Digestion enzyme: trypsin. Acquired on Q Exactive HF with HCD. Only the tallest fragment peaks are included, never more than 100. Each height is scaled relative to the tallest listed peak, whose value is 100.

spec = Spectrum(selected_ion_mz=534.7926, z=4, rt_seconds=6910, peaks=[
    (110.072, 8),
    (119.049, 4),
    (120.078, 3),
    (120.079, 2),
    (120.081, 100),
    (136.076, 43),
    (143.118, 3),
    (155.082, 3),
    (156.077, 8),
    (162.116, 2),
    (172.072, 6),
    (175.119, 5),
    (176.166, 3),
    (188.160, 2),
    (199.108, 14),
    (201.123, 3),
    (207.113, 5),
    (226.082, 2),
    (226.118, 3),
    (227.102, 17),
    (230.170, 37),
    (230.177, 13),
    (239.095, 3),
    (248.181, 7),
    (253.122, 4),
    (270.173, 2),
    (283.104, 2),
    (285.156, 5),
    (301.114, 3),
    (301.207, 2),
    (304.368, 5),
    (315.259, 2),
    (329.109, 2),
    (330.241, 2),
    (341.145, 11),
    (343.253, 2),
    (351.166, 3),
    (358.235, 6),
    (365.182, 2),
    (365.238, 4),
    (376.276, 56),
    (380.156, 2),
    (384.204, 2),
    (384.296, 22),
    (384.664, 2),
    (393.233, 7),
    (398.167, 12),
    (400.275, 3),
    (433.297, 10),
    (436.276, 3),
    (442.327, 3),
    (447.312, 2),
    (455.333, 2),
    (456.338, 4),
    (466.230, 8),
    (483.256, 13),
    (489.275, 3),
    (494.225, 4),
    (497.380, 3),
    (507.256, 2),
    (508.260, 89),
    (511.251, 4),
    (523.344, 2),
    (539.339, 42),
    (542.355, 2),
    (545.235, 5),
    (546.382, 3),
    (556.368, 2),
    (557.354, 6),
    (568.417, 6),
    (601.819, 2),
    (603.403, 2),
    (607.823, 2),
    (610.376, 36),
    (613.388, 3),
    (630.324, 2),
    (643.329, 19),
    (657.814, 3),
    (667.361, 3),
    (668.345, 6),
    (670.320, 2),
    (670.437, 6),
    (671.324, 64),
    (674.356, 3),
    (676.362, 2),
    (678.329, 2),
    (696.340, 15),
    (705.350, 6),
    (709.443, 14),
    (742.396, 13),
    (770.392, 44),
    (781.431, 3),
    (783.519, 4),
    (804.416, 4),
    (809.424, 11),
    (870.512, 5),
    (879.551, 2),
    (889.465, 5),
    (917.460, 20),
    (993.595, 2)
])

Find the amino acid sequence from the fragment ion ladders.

The precursor ion (m/z 534.7926, charge 4+) has a neutral mass of 2135.141 Da.

y series, reading in from the C-terminus, initial value water plus a proton (19.018):
y1 376.276: +357.258 = K(+229.16)
y2 539.339: +163.063 = Y
y3 610.376: +71.037 = A
y4 709.443: +99.067 = V
y6 879.551: +170.108 = a gap consistent with A + V, or G + L/I
y7 993.595: +114.044 = N
Step from the final y ion to the whole peptide (MH+): 1142.55 = an open gap

We read the b series from the N-terminus, starting from a proton (1.007):
b1 393.233: +392.226 = Y with the terminal +229.16
b2 508.260: +115.027 = D
b3 671.324: +163.064 = Y
b4 770.392: +99.068 = V
b5 917.460: +147.068 = F

Between the cleavages of b 917.460 and y 993.595, by the precursor mass: 226.10 = a gap consistent with E + P

These singly charged ions give only part of the sequence: (+229.16)-YDYVF(226.10 Da)N(170.108 Da)VAYK(+229.16).

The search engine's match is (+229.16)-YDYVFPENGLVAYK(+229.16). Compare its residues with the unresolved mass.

Gap 226.10 -> PE (226.095)
Gap 170.108 -> GL (170.106)
Whole peptide: calculated 2135.134 Da, measured 2135.141.

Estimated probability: 0.99
Peak annotations: 120.081 Imm-F | 136.076 Imm-Y | 172.072 internal-NG | 199.108 internal-PE-CO | 227.102 internal-PE | 230.170 intact tag | 270.173 y2++ | 283.104 internal-ENG-H2O | 285.156 internal-NGL | 301.114 internal-ENG | 341.145 internal-PEN | 365.238 a1 | 376.276 y1 | 393.233 b1 | 398.167 internal-PENG | 507.256 internal-YVFP | 508.260 b2 | 511.251 internal-PENGL | 539.339 y2 | 610.376 y3 | 643.329 a3 | 671.324 b3 | 709.443 y4 | 742.396 a4 | 770.392 b4 | 879.551 y6 | 889.465 a5 | 917.460 b5 | 993.595 y7